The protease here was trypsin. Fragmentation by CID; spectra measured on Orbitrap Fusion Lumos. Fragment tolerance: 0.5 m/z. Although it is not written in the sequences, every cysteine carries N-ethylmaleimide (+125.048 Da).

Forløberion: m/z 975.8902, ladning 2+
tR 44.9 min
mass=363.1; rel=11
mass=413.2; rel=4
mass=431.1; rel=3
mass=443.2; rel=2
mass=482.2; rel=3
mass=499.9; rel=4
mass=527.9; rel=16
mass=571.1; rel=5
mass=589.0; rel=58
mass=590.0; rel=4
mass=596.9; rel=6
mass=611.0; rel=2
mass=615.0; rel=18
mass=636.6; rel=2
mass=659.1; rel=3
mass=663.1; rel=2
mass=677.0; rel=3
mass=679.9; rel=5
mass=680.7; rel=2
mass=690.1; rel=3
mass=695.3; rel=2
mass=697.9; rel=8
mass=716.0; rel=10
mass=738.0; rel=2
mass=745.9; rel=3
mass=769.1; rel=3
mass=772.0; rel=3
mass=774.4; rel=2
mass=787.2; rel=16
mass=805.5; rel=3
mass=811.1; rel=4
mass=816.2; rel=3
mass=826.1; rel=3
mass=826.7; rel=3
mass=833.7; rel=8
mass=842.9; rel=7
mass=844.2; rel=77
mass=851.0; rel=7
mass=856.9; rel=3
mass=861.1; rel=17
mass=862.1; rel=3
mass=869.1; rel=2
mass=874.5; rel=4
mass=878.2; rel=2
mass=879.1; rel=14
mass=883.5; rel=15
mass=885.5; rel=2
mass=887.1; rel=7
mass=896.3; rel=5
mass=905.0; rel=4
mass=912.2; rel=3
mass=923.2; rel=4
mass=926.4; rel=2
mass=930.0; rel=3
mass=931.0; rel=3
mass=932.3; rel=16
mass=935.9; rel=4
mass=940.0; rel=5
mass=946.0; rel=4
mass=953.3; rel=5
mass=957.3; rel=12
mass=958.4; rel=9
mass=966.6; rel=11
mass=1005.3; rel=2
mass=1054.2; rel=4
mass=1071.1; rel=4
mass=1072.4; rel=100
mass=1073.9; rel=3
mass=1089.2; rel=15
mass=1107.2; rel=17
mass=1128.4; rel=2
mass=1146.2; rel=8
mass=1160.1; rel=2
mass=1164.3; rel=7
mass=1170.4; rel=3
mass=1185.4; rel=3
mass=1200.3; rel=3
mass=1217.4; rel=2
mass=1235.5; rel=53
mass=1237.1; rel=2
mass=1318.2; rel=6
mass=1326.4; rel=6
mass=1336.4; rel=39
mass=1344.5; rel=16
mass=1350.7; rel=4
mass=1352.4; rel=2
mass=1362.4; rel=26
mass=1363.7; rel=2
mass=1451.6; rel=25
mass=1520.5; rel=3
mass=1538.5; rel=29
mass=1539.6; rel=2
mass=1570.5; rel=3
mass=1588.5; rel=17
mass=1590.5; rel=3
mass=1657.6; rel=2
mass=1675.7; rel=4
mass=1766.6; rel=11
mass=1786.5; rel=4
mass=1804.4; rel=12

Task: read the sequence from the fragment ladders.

Precursor m/z 975.8902, charge 2+, neutral mass 1949.766 Da.

The y ladder begins at 19.018 (water plus a proton) and is read from the C-terminus:
y ion 363.1: +344.1 = an unread stretch
y ion 589.0: +225.9 = possibly E + P, or L/I + L/I
y ion 690.1: +101.1 = T
y ion 787.2: +97.1 = P
y ion 844.2: +57.0 = G
y ion 1072.4: +228.2 = C(+125.05)
y ion 1235.5: +163.1 = Y
y ion 1336.4: +100.9 = T
y ion 1451.6: +115.2 = D
y ion 1538.5: +86.9 = S
y ion 1766.6: +228.1 = C(+125.05)
Step from the last y ion to MH+: 184.2 = possibly A + L/I, or P + S

The b series goes from the N-terminus, and its starting value is a proton (1.007):
b ion 499.9: +498.9 = an unread stretch
b ion 615.0: +115.1 = D
b ion 716.0: +101.0 = T
b ion 879.1: +163.1 = Y
b ion 1107.2: +228.1 = C(+125.05)
b ion 1164.3: +57.1 = G
b ion 1362.4: +198.1 = possibly P + T, or V + V
b ion 1588.5: +226.1 = possibly E + P, or L/I + L/I
b ion 1675.7: +87.2 = S
b ion 1804.4: +128.7 = E
Interval from the last b ion to the full peptide (MH+ less H2O): 128.4 = K/Q

Reading, N- to C-terminus: [184.2 Da]CSDTYCGPT[226.1 Da]SE(K/Q) (unresolved stretches are given as masses).

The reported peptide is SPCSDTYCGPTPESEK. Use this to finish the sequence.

184.2 = SP (calculated 184.085)
226.1 = PE (calculated 226.095)
Total: 1949.766 Da calculated, 1949.766 Da from the precursor.

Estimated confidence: near certain
Matched peaks: 363.1 (y3) | 499.9 (b4) | 571.1 (y5-H2O) | 589.0 (y5) | 590.0 (y5 isotope) | 596.9 (b5-H2O) | 615.0 (b5) | 690.1 (y6) | 697.9 (b6-H2O) | 716.0 (b6) | 787.2 (y7) | 844.2 (y8) | 861.1 (b7-H2O) | 862.1 (b7-H2O isotope) | 879.1 (b7) | 883.5 (y14++) | 932.3 (y15++) | 966.6 (precursor-H2O++) | 1072.4 (y9) | 1089.2 (b8-H2O) | 1107.2 (b8) | 1146.2 (b9-H2O) | 1164.3 (b9) | 1217.4 (y10-H2O) | 1235.5 (y10) | 1336.4 (y11) | 1344.5 (b11-H2O) | 1362.4 (b11) | 1451.6 (y12) | 1520.5 (y13-H2O) | 1538.5 (y13) | 1539.6 (y13 isotope) | 1570.5 (b13-H2O) | 1588.5 (b13) | 1657.6 (b14-H2O) | 1675.7 (b14) | 1766.6 (y14) | 1786.5 (b15-H2O) | 1804.4 (b15)